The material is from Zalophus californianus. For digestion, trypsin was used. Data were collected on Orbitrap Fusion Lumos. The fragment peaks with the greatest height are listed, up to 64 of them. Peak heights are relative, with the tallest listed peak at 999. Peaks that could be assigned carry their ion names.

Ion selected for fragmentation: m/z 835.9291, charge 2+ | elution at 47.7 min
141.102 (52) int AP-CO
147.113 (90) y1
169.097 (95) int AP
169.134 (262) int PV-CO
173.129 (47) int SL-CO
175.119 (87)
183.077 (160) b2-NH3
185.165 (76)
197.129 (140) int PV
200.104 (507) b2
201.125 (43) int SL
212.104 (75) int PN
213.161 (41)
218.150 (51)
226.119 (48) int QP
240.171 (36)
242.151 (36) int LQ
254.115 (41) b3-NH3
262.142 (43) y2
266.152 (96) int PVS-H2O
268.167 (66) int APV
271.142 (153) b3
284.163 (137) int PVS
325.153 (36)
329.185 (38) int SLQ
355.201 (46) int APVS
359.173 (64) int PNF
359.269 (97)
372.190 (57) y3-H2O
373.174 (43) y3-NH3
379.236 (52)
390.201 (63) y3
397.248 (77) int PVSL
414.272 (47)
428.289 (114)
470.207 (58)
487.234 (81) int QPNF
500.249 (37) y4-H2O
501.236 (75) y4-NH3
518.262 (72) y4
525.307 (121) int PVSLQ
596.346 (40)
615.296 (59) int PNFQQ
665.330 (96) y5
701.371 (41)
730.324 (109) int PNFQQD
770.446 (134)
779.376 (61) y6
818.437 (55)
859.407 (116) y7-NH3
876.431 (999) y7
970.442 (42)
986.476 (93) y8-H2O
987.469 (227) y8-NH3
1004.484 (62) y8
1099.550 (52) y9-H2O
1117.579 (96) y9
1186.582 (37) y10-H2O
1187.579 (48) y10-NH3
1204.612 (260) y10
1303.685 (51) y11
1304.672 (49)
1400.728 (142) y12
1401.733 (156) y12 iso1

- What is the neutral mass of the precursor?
  1669.844 Da, i.e. (m/z − 1.00728) × 2.

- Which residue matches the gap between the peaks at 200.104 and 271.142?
  The two peaks differ by 71.038; this matches alanine (A), residue mass 71.037.

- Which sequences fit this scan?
  AQAPVSLQPNFQQDK
ID confidence: confident, 99%

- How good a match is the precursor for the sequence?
  From the calculated m/z, 835.9285, an error of +0.8 ppm follows.

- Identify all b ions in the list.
  b2 and b3.

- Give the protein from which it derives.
  Prostaglandin-H2 D-isomerase (PTGDS, A0A6J2EY39), residues 24 to 38.